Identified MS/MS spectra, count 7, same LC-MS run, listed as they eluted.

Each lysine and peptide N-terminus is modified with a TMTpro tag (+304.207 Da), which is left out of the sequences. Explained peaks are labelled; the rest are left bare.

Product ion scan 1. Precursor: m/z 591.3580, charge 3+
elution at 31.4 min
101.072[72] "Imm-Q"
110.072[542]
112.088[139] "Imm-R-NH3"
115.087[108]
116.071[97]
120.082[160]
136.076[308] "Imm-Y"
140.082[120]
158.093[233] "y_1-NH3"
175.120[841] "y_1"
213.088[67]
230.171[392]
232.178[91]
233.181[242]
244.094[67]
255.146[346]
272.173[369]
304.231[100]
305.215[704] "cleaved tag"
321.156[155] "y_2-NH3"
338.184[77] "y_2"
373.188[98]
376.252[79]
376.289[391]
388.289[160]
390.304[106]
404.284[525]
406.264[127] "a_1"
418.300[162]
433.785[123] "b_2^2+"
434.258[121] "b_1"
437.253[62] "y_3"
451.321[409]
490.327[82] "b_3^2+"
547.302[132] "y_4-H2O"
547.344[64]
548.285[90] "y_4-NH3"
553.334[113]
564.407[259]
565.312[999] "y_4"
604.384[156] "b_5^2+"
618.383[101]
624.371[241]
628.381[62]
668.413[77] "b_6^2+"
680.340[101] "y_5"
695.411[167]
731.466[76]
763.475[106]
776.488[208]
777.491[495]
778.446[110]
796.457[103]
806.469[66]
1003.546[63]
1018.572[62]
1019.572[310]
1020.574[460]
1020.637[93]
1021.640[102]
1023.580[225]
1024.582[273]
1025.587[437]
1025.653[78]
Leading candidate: EKIIDQVYR (99%)
Chemical formula: C68[13C]14H136N16[15N]4O22
Residues the ladder does not order: none

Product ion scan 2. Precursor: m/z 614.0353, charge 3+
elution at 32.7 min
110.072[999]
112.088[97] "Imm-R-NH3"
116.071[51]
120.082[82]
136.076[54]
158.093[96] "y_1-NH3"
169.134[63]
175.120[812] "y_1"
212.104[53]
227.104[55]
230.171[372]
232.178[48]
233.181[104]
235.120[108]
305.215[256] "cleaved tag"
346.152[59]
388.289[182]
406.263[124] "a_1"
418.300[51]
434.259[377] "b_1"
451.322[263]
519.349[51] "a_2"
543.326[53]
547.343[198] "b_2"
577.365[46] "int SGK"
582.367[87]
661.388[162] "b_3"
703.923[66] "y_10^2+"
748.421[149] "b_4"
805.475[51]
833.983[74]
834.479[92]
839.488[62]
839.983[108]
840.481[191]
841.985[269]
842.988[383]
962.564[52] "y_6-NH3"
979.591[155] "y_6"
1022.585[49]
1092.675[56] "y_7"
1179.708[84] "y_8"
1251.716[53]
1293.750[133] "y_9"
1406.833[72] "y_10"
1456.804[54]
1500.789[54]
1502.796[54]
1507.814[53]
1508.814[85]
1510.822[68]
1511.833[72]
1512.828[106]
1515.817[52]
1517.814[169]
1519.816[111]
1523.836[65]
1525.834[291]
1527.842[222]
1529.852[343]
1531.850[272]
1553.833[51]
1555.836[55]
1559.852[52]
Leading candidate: EINSLSGKLDR (99%)
Chemical formula: C67[13C]14H140N18[15N]4O25
From protein: Coiled-coil domain-containing protein 22 (Ccdc22, Q9JIG7)
Residues the ladder does not order: S6-D10

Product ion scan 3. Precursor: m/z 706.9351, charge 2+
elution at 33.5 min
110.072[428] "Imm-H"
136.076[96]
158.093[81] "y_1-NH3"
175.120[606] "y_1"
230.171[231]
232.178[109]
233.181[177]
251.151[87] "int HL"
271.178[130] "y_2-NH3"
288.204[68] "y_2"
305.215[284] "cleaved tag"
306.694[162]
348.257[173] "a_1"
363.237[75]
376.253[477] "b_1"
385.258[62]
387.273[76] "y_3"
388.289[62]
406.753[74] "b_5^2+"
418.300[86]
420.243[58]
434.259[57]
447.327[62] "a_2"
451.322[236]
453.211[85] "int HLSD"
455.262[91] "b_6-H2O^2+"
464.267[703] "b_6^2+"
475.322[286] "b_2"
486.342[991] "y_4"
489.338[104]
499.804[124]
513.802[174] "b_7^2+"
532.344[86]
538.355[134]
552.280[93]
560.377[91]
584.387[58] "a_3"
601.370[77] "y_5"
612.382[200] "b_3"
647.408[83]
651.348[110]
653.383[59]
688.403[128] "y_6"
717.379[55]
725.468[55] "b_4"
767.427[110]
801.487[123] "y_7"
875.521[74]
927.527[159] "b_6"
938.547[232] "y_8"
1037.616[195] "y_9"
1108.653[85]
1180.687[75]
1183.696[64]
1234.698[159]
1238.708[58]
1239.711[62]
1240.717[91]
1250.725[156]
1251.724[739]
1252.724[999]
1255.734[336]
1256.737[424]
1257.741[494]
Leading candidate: AVHLSDVVLR (99%)
Chemical formula: C57[13C]7H110N16[15N]2O17
Residues the ladder does not order: none

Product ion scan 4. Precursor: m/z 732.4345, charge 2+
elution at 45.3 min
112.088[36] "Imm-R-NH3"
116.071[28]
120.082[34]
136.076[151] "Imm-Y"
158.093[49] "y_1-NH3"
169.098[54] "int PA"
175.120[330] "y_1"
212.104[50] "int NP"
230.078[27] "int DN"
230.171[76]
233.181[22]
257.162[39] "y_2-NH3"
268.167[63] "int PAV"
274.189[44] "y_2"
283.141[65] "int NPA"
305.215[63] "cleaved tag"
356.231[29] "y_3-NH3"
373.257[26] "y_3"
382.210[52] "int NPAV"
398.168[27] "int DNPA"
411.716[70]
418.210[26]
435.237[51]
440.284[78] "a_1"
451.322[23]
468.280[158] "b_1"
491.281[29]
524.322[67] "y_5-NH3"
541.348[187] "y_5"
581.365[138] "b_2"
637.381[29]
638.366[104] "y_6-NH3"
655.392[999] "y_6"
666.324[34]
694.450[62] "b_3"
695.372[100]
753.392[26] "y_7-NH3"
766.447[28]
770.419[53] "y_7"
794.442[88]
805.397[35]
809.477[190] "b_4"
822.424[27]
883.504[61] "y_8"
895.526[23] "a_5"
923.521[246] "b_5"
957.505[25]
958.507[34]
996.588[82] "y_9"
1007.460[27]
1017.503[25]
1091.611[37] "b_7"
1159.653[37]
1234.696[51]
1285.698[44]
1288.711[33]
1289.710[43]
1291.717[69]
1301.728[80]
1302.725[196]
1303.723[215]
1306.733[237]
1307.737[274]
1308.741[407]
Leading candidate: YLLDNPAVVR (99%)
Chemical formula: C61[13C]7H111N15[15N]2O18
From protein: Electron transfer flavoprotein beta subunit lysine methyltransferase (Etfbkmt, Q80ZM3)
Residues the ladder does not order: P6-A7
Looks chimeric with: GEFGVYLVSDGSSRPYR/3 at m/z 731.72, with y_3 435.24, b_2 491.28, b_4 695.37, b_5 794.44, y_7 822.42, b_6 957.51

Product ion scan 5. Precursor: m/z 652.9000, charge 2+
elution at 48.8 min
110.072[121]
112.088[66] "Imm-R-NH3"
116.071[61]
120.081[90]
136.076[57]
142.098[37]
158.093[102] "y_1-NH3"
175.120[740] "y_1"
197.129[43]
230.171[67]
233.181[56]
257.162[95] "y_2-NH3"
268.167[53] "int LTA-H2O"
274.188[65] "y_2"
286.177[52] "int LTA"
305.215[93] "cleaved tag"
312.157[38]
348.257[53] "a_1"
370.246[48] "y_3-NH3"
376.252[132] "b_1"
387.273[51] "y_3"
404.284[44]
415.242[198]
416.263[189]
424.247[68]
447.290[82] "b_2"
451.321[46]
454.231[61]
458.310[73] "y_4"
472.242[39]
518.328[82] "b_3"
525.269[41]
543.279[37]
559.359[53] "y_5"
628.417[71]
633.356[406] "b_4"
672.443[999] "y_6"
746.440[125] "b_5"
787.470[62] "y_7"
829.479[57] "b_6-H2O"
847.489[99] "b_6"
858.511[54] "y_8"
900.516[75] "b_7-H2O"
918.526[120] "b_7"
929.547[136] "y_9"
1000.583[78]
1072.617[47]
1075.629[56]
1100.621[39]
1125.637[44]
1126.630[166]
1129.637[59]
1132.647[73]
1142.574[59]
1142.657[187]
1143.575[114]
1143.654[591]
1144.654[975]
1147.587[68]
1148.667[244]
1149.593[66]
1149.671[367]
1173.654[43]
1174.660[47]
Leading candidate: AAADLTALVR (99%)
Chemical formula: C51[13C]7H102N14[15N]2O17
From protein: PDZ domain-containing protein MAGIX (Magix, Q4KL35)
Residues the ladder does not order: none

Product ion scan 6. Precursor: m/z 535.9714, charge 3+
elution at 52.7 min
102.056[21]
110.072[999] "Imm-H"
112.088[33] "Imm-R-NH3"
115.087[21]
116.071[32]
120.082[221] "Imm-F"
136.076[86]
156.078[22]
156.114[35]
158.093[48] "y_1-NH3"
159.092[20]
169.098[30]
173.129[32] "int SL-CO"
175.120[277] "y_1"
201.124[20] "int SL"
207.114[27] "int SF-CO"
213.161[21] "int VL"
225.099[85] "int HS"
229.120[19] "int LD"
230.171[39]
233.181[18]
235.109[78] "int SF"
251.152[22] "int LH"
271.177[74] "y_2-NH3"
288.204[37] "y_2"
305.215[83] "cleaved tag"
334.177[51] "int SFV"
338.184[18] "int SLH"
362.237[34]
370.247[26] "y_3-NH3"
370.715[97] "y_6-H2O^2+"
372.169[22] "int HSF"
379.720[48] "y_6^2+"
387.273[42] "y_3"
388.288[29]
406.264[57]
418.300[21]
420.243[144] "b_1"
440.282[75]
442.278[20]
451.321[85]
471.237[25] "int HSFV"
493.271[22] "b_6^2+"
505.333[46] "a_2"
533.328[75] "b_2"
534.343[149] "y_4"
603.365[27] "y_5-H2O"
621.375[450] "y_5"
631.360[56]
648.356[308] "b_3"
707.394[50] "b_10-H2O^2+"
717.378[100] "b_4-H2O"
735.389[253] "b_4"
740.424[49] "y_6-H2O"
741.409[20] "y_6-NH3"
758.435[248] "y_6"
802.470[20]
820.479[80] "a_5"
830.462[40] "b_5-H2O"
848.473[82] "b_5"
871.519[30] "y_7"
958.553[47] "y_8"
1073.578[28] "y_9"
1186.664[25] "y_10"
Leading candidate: DLDSLHSFVLR (99%)
Chemical formula: C66[13C]7H117N17[15N]2O21
From protein: Thioredoxin domain-containing protein 5 (Txndc5, Q91W90)
Residues the ladder does not order: none

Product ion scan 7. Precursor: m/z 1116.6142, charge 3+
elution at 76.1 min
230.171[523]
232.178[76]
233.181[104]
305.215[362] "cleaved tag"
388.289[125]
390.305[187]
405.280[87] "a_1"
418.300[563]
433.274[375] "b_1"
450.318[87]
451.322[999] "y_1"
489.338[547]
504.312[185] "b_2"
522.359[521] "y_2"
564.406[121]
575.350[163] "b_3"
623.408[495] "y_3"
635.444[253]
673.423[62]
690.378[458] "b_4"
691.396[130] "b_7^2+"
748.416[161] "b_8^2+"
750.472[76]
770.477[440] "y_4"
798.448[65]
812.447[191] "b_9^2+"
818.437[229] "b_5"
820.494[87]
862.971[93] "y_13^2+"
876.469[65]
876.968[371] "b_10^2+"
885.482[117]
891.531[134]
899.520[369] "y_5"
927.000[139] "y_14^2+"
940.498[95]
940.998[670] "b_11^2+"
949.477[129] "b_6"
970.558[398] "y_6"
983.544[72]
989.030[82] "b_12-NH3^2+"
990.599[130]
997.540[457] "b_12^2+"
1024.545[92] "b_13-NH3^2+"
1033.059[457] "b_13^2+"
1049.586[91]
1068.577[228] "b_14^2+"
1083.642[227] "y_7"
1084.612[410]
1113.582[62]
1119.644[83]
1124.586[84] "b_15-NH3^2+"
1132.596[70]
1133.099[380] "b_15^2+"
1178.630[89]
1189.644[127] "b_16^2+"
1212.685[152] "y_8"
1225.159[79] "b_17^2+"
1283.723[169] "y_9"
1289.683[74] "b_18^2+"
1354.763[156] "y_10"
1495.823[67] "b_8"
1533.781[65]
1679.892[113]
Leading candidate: QAADQMKNQEQLAAELAEFTAK (99%)
Chemical formula: C127[13C]21H242N32[15N]6O46S
From protein: Radixin (Rdx, P26043)
Residues the ladder does not order: none
Looks chimeric with: IAPSFAVESM[Oxidation]EDALK/2 at m/z 1116.62, with b_2 489.34, y_2 564.41, y_3 635.44, b_4 673.42, y_4 750.47, b_5 820.49, b_6 891.53, b_7 990.60, y_7 1113.58, b_8 1119.64

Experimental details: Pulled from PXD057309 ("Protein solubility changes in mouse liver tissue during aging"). The sample was sourced from Mus musculus. The study examines how protein solubility changes in mouse liver with age, profiling soluble and insoluble (insolubilome) protein fractions. Liver tissue fractions from mice of different ages were TMT 18-plex labelled, pooled and fractionated, so each run holds all conditions. Recorded for this sample: run type: fraction series; material: liver; fraction: 48. Proteins were digested with trypsin. Note that the data were acquired on Orbitrap Exploris 480 with HCD fragmentation.